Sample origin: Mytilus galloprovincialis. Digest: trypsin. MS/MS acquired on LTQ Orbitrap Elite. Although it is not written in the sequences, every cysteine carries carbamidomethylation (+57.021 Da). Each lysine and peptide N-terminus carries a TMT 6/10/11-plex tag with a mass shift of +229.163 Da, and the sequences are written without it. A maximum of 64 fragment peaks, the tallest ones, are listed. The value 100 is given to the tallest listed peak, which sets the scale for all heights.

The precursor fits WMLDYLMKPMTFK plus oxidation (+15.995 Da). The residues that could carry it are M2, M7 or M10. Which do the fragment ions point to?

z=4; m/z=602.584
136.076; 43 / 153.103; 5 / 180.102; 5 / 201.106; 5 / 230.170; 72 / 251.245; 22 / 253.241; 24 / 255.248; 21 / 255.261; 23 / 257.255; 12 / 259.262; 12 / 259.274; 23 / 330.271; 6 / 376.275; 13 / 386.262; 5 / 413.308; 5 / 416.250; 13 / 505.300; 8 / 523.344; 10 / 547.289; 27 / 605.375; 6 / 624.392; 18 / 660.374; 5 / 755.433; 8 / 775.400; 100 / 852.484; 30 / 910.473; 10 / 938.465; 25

Modification at M7 explains y6++ at 605.375, y4 at 755.433 and y5 at 852.484; modification at M10 does not. Localization to M7 is in line with b2 at 547.289, b4 at 775.400 and b5 at 938.465; localization to M2 is not. The residue carrying it is M7: WMLDYLM[+15.9949]KPMTFK.

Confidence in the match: confident
Peak labels:
m/z 136.076: imm Y
m/z 230.170: whole tag
m/z 376.275: y1
m/z 416.250: b1
m/z 505.300: int. M[+15.9949]K
m/z 523.344: y2
m/z 547.289: b2
m/z 605.375: y6++
m/z 624.392: y3
m/z 660.374: b3
m/z 755.433: y4
m/z 775.400: b4
m/z 852.484: y5
m/z 910.473: a5
m/z 938.465: b5